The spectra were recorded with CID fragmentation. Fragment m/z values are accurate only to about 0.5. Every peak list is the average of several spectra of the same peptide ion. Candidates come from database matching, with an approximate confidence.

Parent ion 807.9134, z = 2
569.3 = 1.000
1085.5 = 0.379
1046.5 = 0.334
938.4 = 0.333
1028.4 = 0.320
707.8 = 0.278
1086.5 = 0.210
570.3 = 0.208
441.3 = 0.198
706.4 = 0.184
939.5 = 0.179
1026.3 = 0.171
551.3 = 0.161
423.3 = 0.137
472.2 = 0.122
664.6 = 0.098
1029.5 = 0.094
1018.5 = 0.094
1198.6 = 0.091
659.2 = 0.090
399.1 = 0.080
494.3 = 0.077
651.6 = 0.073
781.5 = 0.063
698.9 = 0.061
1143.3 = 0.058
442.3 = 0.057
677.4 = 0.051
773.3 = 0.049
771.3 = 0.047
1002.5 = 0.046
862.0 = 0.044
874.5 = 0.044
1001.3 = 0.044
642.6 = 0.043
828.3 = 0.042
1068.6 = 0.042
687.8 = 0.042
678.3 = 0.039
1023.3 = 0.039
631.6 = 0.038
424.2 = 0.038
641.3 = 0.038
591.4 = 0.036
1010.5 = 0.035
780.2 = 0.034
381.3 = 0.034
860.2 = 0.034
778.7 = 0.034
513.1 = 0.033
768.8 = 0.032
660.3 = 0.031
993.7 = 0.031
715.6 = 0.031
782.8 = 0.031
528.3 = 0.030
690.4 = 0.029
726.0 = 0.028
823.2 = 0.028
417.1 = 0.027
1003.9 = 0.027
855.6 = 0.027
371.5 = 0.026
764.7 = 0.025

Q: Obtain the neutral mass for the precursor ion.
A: 1613.812 Da, calculated as (m/z − 1.00728) × 2.

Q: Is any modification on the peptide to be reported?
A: Nope.

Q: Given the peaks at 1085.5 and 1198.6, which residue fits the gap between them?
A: Gap 113.1: leucine or isoleucine (L/I), residue mass 113.1.

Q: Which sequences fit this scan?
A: SLSELFMTHPPLDK, 99%

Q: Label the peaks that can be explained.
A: 399.1 = b4-H2O, 417.1 = b4, 472.2 = y4, 551.3 = y5-H2O, 569.3 = y5, 570.3 = y5 13C, 659.2 = b6-H2O, 664.6 = y11^2, 677.4 = b6, 706.4 = y6, 707.8 = y12^2, 938.4 = y8, 939.5 = y8 13C, 1018.5 = a9, 1028.4 = b9-H2O, 1029.5 = b9-H2O 13C, 1046.5 = b9, 1085.5 = y9, 1086.5 = y9 13C, 1198.6 = y10

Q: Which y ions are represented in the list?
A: y4, y5, y6, y8, y9, y10, y11 and y12.

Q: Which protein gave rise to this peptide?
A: Protease HtpX (htpX, P23894), residues 268 to 281.

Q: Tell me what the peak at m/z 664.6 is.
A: The m/z 664.6 peak is y11^2, meaning the last 11 residues (ELFMTHPPLDK), charge 2+.